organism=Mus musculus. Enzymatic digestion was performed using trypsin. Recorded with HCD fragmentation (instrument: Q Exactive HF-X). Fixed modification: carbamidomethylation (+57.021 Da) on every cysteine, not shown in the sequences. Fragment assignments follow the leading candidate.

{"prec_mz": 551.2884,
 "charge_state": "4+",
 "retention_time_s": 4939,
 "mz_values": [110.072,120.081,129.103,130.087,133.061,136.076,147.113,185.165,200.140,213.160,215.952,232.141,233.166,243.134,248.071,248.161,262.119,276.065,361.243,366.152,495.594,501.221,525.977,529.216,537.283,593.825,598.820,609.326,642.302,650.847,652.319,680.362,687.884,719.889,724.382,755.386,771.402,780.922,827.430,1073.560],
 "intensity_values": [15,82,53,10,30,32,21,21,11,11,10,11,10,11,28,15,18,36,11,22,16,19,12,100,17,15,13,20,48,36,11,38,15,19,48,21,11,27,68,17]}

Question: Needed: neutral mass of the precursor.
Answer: Using (m/z − 1.00728) × 4, the mass is 2201.124 Da.

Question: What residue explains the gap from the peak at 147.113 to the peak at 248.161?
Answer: Gap of 101.048 observed, consistent with residue mass 101.048 for threonine (T).

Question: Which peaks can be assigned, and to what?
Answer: 147.113 y1, 248.161 y2, 361.243 y3, 1073.560 y9, 537.283 y9++, 593.825 y10++, 650.847 y11++, 724.382 y12++, 780.922 y13++, 366.152 b4, 529.216 b5, 642.302 b6, 755.386 b7, 129.103 y1-H2O, 130.087 y1-NH3, 501.221 a5, 262.119 int FN, 110.072 H immonium, 120.081 F immonium, 136.076 Y immonium

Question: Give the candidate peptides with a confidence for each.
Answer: HGGNYLLFNLSEQRPDITK
ID confidence: 99%

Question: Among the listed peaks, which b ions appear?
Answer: b4, b5, b6 and b7.

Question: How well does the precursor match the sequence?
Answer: Expected m/z 551.2880; deviation +0.7 ppm.

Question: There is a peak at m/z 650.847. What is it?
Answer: The m/z 650.847 peak is y11++, meaning the last 11 residues (NLSEQRPDITK), charge 2+.